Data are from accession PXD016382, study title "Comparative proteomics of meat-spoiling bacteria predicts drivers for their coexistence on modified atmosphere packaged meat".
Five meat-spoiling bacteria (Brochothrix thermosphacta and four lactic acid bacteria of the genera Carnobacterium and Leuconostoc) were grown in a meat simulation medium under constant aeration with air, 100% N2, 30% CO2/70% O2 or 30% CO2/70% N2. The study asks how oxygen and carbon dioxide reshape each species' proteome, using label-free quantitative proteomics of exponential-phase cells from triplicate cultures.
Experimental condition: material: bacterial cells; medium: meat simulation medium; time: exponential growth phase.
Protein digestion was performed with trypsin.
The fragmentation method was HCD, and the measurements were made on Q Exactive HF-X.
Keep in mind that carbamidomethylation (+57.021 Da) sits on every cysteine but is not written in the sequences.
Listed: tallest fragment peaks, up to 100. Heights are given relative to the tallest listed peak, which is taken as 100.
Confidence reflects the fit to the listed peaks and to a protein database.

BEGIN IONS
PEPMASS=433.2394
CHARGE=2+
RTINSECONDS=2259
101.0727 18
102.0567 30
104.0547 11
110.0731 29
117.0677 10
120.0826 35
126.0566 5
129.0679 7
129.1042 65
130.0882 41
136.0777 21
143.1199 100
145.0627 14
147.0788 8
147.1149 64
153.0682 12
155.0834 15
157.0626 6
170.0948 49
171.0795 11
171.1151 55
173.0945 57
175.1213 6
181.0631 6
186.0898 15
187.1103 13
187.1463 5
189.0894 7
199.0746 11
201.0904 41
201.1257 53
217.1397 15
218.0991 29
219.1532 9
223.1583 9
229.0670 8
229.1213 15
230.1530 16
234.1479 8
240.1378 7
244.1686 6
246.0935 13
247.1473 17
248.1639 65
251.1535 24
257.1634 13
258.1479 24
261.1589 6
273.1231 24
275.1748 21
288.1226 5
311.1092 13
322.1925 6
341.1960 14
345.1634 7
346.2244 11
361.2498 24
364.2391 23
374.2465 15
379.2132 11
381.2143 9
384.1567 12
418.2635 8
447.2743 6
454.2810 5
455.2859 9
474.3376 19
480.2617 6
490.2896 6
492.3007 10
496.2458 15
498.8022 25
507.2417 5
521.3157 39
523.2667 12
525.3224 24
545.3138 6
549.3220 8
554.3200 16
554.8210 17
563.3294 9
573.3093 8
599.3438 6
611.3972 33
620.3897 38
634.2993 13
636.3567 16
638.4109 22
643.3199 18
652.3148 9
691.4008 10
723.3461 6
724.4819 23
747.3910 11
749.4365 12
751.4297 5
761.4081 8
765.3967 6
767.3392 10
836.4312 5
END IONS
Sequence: NMVFVQK [confident, 99%]
Modifications: none
Molecular formula: C39H64N10O10S
Theoretical neutral mass: 864.4528 Da
Error: +13.3 ppm
Share of listed intensity explained: 25%
Bond coverage: 6 of 6
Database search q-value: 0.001
Taxon: Carnobacterium maltaromaticum
Peak annotations:
m/z 101.0727: immonium Q
m/z 104.0547: immonium M
m/z 120.0826: immonium F
m/z 129.1042: y(1)-H2O
m/z 130.0882: y(1)-NH3
m/z 147.1149: y(1)
m/z 218.0991: a(2)
m/z 229.0670: b(2)-NH3
m/z 246.0935: b(2)
m/z 257.1634: y(2)-H2O
m/z 258.1479: y(2)-NH3
m/z 261.1589: y(4)++
m/z 275.1748: y(2)
m/z 345.1634: b(3)
m/z 374.2465: y(3)
m/z 521.3157: y(4)
m/z 620.3897: y(5)
m/z 751.4297: y(6)
Likely also present: VAESGQLHLITK (3+), giving b(2) 171.1151, y(2) 248.1639, y(3) 361.2498, y(4) 474.3376, y(5) 611.3972, y(6) 724.4819